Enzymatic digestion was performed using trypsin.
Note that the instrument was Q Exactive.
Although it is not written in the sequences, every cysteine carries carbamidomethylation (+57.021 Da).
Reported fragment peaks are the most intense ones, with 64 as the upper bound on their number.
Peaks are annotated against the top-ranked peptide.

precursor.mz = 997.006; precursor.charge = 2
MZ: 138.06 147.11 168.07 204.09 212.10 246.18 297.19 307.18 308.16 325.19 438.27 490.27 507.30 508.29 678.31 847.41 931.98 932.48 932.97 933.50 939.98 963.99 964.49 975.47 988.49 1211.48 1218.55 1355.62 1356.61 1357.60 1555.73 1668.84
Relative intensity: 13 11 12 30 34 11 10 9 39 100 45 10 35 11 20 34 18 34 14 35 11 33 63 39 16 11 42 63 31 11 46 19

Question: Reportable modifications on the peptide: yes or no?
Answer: No modifications to list.

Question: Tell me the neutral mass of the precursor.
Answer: Evaluating 2 × (m/z − 1.00728) gives 1991.997 Da.

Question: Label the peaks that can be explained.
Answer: 147.11 [y1], 212.10 [b2], 246.18 [y2], 297.19 [a3], 307.18 [b3-H2O], 308.16 [b3-NH3], 325.19 [b3], 438.27 [b4], 507.30 [b5-H2O], 508.29 [b5-NH3], 678.31 [y13^2+], 847.41 [y8], 939.98 [y18^2+], 975.47 [y10], 988.49 [prec-NH3^2+], 1218.55 [y12], 1355.62 [y13], 1555.73 [y15], 1668.84 [y16]

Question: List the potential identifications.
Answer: NPIISIHDQGAGGNCNVVK (prob. 99%)

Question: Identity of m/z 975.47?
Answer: For m/z 975.47, the assignment is y10: the last 10 residues (GAGGNCNVVK), charge 1+.

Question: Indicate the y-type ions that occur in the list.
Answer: y1, y2, y8, y10, y12, y13, y15, y16 and y18.

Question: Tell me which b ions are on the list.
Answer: b2, b3 and b4.

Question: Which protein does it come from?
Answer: Probable phosphoribosylformylglycinamidine synthase, chloroplastic/mitochondrial (At1g74260, Q9M8D3), residues 593 to 611 (other genes whose proteins hold it: 4).